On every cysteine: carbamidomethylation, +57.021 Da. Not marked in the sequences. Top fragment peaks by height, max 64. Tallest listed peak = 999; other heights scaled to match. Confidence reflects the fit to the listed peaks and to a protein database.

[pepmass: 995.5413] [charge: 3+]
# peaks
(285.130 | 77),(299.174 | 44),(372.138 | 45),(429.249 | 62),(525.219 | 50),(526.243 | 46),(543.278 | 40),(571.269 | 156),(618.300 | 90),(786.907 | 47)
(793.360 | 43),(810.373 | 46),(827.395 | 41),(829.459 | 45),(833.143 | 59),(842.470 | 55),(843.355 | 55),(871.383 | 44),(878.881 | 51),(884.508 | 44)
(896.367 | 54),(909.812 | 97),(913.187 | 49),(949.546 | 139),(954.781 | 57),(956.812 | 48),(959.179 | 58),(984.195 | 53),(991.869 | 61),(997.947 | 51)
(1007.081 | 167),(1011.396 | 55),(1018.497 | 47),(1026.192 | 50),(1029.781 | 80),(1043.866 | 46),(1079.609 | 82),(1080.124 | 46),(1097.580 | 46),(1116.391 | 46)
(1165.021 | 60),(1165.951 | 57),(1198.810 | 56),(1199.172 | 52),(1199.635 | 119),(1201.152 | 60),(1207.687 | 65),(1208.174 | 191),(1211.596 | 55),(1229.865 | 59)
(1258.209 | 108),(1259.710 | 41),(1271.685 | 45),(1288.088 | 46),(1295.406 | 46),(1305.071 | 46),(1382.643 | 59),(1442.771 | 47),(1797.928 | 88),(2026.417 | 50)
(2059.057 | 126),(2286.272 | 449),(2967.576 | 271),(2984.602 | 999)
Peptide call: IEDNVQQFLVLLVAGRSSDAVAGPASSLK 0.60
Observed mass: 2983.602 Da
Peaks accounted for: precursor 2984.60; y23 2286.27; b5 571.27; y20^2 949.55; y22^2 1079.61; y24^2 1207.69; y24-NH3^2 1199.17; y17^2 786.91; b7-NH3 810.37; b7 827.40; y12-NH3^2 543.28

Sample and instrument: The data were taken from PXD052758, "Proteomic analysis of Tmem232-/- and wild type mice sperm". Species: Mus musculus. For digestion, trypsin was used. Spectrometer: timsTOF Pro. Fragments with a clear isotope pattern were recalculated as singly charged ions.